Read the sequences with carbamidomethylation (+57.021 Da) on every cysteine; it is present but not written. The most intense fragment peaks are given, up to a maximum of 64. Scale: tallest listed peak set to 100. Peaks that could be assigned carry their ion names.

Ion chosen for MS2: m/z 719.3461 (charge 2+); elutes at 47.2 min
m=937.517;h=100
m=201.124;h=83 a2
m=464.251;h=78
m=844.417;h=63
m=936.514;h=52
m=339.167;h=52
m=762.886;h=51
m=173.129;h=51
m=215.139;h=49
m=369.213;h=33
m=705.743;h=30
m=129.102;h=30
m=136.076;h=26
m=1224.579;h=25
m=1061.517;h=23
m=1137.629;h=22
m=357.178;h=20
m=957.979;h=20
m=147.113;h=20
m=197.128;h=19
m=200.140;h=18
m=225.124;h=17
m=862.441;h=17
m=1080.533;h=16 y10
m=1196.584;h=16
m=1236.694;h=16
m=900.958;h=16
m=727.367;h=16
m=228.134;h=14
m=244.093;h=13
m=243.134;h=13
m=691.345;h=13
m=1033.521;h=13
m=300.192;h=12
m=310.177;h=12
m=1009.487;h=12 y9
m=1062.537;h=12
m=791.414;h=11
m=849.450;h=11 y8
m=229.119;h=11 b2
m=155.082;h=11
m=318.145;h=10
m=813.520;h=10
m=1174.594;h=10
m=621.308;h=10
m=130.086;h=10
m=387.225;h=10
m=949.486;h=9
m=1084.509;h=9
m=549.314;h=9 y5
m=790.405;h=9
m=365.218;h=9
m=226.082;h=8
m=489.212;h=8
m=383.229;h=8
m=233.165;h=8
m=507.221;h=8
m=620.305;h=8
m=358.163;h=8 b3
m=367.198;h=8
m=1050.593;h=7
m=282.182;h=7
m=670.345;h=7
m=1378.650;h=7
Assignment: DIEACSNVFGLGR (0.75); alternatively SLVSDSTSICGPSK (0.05)
Observed mass: 1436.678 Da
Apparently also in the isolation window: ELNLYANVRPCYSLPGYK, charge 3, m/z 719.70; its peaks: y1 147.11, b2 243.13, y2 310.18, b3 357.18, y3 367.20, y4 464.25, y9 1084.51

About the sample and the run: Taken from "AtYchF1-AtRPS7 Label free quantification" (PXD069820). The material is from Arabidopsis thaliana. Total protein from 11-day-old whole seedlings, chloroform-methanol precipitation, urea lysis, DTT/iodoacetamide, overnight tryptic digestion, C18 desalting; label-free LC-MS/MS on an Orbitrap Fusion Lumos. Sample details: material: whole seedlings; time: 11 days old. Proteins were cut into peptides with trypsin. The peptide ions were fragmented by HCD; the mass spectrometer was Orbitrap Fusion Lumos.